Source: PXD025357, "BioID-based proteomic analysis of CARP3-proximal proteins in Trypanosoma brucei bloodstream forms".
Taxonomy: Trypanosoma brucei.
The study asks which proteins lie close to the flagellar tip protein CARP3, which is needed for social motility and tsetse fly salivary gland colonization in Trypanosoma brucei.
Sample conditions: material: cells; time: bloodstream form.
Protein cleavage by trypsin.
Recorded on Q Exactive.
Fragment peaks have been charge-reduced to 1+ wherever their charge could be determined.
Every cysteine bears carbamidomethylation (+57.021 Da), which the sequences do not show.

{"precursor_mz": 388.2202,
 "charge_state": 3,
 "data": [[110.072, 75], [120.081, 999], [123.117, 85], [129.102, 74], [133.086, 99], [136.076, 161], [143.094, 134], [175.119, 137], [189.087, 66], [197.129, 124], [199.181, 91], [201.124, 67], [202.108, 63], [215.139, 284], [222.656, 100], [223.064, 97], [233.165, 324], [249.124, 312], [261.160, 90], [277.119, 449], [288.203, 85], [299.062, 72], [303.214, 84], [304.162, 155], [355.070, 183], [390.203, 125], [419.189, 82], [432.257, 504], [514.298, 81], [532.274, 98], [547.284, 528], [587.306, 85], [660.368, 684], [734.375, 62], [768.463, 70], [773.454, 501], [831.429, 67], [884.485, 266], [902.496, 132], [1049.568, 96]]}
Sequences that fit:
- LFEIIDERK (near certain, 99%)
Formula: C53H87N13O16; Theoretical neutral mass: 1161.6394 Da; Precursor error: -0.5 ppm; Share of listed intensity explained: 66%; Bond coverage: 7 of 8; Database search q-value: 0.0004; Species: Trypanosoma brucei; Order not fixed by the main ion series: R8-K9
Labelled peaks: 120.081 -> imm F, 129.102 -> y1-H2O+, 233.165 -> a2+, 249.124 -> FE-CO internal, 261.160 -> b2+, 277.119 -> FE internal, 303.214 -> y2+, 390.203 -> b3+, 432.257 -> y3+, 547.284 -> y4+, 660.368 -> y5+, 773.454 -> y6+, 884.485 -> y7-H2O+, 902.496 -> y7+, 1049.568 -> y8+